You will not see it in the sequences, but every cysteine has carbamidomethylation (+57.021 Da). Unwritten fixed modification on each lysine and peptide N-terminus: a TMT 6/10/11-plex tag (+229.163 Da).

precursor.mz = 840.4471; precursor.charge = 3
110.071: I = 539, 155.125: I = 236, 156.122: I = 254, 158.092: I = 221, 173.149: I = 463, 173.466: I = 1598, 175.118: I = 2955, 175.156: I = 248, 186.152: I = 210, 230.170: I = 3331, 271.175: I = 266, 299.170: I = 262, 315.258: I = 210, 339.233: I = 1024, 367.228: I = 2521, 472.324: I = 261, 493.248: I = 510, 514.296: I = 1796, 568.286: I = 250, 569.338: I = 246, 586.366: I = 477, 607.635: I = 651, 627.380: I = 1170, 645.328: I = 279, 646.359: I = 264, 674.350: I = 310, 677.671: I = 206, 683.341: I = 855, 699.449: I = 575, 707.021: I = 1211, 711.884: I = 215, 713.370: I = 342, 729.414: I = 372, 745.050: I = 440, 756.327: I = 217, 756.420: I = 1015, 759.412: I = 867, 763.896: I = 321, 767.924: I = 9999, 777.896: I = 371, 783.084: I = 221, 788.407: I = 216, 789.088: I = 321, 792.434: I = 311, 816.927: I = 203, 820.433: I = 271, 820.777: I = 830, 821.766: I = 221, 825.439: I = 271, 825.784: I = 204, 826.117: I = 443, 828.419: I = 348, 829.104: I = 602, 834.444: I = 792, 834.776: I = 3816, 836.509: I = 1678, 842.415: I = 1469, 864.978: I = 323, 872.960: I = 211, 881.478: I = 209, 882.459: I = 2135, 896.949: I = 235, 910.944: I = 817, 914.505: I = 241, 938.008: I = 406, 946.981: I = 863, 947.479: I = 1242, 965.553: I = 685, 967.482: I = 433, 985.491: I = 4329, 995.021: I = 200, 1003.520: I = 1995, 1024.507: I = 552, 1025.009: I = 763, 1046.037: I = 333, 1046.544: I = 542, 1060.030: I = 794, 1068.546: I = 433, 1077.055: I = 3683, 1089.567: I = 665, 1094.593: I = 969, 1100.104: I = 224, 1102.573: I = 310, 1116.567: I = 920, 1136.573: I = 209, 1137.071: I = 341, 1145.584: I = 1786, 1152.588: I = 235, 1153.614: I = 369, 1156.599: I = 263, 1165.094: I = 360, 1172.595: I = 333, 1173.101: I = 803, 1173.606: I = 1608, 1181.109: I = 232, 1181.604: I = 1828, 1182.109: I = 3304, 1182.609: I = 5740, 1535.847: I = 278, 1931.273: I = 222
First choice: HFIEGGDLGNREEHINALIR
Confidence: 99%
Modified residues: only the fixed ones
Molecular formula: C107[13C]4H176N33[15N]O33
Theoretical neutral mass: 2518.3244 Da
Precursor mass error: -1.9 ppm
Intensity explained: 65%
Backbone bonds with an ion: 15 of 19
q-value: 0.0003
Protein match: 60S ribosomal protein l7-like protein (CTHT_0071220, G0SFL0)
Observed mass: 2518.319 Da
Stretches of unproven order: L8-R11
Peak labels: 110.07 -> Imm-H | 158.09 -> y1-NH3+ | 175.12 -> y1+ | 230.17 -> cleaved tag | 271.18 -> y2-NH3+ | 299.17 -> internal INA | 339.23 -> a1+ | 367.23 -> b1+ | 472.32 -> y4+ | 493.25 -> b7++ | 514.30 -> b2+ | 569.34 -> y5-NH3+ | 586.37 -> y5+ | 627.38 -> b3+ | 699.45 -> y6+ | 713.37 -> b11++ | 756.42 -> b4+ | 759.41 -> y13-NH3++ | 767.92 -> y13++ | 777.90 -> b12++ | 816.93 -> y14-NH3++ | 825.44 -> y14++ | 834.44 -> prec-H2O+++ | 834.78 -> prec-NH3+++ | 836.51 -> y7+ | 842.42 -> b13++ | 882.46 -> y16++ | 910.94 -> b14++ | 946.98 -> y17++ | 947.48 -> y17++ M+1 | 965.55 -> y8+ | 967.48 -> b15++ | 985.49 -> b7+ | 1003.52 -> y18++ | 1024.51 -> b16++ | 1025.01 -> b16++ M+1 | 1060.03 -> b17++ | 1068.55 -> y19-NH3++ | 1077.06 -> y19++ | 1094.59 -> y9+ | 1116.57 -> b18++ | 1173.10 -> b19++ | 1173.61 -> b19++ M+1

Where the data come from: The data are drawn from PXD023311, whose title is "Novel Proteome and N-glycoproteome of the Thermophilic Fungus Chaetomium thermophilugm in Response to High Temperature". Sample species: Thermochaetoides thermophila. Sample conditions: strain: CGMCC 3.17990; material: mycelium; medium: CCM medium; time: 3 days growth; temperature: 30, 50 and 55 °C mixed in one TMT set; fraction: 17. Proteolytic enzyme: trypsin. Fragmentation was carried out by HCD, with Q Exactive Plus as the instrument.